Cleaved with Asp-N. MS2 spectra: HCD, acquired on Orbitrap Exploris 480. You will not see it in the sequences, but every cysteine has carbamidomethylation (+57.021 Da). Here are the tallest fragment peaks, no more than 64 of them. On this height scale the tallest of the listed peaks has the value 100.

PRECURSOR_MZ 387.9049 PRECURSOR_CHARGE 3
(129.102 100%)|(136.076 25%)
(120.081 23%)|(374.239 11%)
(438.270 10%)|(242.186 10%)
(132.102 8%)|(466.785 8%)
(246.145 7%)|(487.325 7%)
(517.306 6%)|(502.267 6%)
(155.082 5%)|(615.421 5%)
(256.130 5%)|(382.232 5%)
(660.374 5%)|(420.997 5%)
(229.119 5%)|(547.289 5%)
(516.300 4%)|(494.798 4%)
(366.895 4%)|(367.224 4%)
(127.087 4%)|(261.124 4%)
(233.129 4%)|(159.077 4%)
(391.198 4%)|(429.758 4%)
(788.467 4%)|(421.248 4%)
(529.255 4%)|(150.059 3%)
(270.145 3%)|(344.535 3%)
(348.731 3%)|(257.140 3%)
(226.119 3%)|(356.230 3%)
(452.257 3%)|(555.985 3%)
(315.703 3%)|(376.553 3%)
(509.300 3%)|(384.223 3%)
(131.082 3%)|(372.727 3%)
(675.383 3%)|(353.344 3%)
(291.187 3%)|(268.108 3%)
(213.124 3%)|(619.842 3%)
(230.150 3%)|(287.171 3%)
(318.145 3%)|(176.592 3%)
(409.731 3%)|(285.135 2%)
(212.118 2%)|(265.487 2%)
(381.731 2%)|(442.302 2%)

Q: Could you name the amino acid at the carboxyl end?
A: L/I = leucine or isoleucine.

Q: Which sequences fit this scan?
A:
1. KTGPYKIKNL: 0.99

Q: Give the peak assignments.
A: y1 at 132.102, imm Y at 136.076, b2-NH3 at 213.124, y2-NH3 at 229.119, b2 at 230.150, y2 at 246.145, int TGP at 256.130, b3-NH3 at 270.145, b3 at 287.171, int GPY at 318.145, y3-H2O at 356.230, y3 at 374.239, parent-NH3+++ at 382.232, b4 at 384.223, y7-NH3++ at 429.758, y7++ at 438.270, y8++ at 466.785, y4 at 487.325, y9++ at 517.306, b5 at 547.289, y5 at 615.421, b6 at 675.383, b7 at 788.467

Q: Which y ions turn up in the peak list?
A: y1, y2, y3, y4, y5, y7, y8 and y9.

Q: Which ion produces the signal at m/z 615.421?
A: m/z 615.421 is y5: the last 5 residues (KIKNL), charge 1+.

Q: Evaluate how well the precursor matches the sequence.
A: We calculate m/z 387.9045, so the error is +1.0 ppm.